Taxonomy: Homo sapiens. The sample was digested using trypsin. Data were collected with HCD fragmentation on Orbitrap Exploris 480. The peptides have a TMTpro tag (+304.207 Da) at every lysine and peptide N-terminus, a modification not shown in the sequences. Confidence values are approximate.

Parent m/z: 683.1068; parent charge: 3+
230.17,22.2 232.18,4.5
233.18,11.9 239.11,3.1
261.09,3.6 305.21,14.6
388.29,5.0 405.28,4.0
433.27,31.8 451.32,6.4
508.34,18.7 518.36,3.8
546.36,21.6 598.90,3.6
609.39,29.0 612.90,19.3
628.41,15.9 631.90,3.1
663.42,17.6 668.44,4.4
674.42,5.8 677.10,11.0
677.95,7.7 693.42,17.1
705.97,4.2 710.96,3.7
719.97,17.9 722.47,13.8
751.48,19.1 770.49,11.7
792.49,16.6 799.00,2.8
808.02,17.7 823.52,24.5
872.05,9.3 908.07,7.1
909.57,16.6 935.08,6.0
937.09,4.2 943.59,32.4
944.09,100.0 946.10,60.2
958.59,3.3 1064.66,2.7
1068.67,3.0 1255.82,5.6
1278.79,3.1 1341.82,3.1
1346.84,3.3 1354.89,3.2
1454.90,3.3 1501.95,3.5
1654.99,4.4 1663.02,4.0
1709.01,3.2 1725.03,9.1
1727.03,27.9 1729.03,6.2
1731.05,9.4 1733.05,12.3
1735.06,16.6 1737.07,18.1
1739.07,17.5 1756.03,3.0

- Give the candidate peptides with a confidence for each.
  QIFVKTLTGK, probability 0.99

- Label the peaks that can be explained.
  305.21: whole tag, 405.28: a1, 433.27: b1, 451.32: y1, 508.34: y2, 518.36: a2, 546.36: b2, 609.39: y3, 612.90: b5^2, 628.41: y6^2, 663.42: b6^2, 677.10: precursor-H2O^3, 677.95: y7^2, 693.42: b3, 710.96: b7-H2O^2, 719.97: b7^2, 722.47: y4, 751.48: y8^2, 770.49: b8^2, 792.49: b4, 799.00: b9^2, 808.02: y9^2, 823.52: y5, 1255.82: y6, 1354.89: y7, 1501.95: y8

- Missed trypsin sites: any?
  Cleavage was missed after K5, for a total of 1.

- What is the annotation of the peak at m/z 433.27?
  m/z 433.27, ion b1, the first residue (Q), charge 1+.

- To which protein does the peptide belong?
  Ubiquitin-ribosomal protein eL40 fusion protein (UBA52, P62987), residues 2 to 11; number of other genes with the same peptide: 3.